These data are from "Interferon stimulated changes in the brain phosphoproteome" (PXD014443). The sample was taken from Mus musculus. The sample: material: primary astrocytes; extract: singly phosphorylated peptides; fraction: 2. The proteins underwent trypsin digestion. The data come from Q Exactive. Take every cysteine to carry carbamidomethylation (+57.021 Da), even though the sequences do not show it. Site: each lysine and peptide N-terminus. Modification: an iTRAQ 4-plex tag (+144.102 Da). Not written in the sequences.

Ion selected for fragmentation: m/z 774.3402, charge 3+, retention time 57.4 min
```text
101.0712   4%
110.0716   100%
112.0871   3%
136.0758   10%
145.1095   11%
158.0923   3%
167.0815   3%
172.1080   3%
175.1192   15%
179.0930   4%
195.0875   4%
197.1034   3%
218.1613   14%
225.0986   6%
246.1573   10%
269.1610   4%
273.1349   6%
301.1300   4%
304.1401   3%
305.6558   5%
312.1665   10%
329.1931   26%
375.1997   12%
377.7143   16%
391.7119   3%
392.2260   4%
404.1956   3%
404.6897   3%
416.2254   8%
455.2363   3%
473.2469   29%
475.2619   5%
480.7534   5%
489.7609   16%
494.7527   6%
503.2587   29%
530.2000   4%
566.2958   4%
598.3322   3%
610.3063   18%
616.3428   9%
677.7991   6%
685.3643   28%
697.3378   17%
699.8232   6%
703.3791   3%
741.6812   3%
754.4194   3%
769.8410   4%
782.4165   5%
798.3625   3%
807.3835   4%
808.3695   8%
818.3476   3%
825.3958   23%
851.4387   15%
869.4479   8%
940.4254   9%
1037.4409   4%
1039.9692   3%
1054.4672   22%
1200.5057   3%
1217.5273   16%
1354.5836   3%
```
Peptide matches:
1. TEQLS[Phospho]PSHYNDQSHGSPGR (almost certain)
Modifications: phosphorylation on S5 | Formula: C90[13C]3H142N30[15N]O37P | Error: -0.2 ppm | Share of listed intensity explained: 84% | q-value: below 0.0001 | Protein match: Transcription factor SOX-8 (Sox8, Q04886) | Residues: 352-370 | Precursor neutral mass: 2319.999 Da
Fragment ions: 175.1192 y1+, 329.1931 y3+, 416.2254 y4+, 473.2469 y5+, 610.3063 y6+, 305.6558 y6++, 697.3378 y7+, 825.3958 y8+, 940.4254 y9+, 1054.4672 y10+, 1217.5273 y11+, 1354.5836 y12+, 677.7991 y12++, 769.8410 y14++, 246.1573 b1+, 375.1997 b2+, 503.2587 b3+, 616.3428 b4+, 158.0923 y1-NH3+, 312.1665 y3-NH3+, 455.2363 y5-H2O+, 807.3835 y8-H2O+, 808.3695 y8-NH3+, 404.1956 y8-H2O++, 404.6897 y8-NH3++, 1037.4409 y10-NH3+, 1200.5057 y11-NH3+, 598.3322 b4-H2O+, 685.3643 b5-H3PO4+, 782.4165 b6-H3PO4+, 869.4479 b7-H3PO4+, 699.8232 b11-H3PO4++, 218.1613 a1+, 475.2619 a3+, 741.6812 precursor-H3PO4+++, 195.0875 internal HG, 197.1034 internal SH-CO, 225.0986 internal SH, 273.1349 internal HY-CO, 301.1300 internal HY, 530.2000 internal HYND, 101.0712 immonium Q, 110.0716 immonium H, 112.0871 immonium R-NH3, 136.0758 immonium Y, 145.1095 tag ion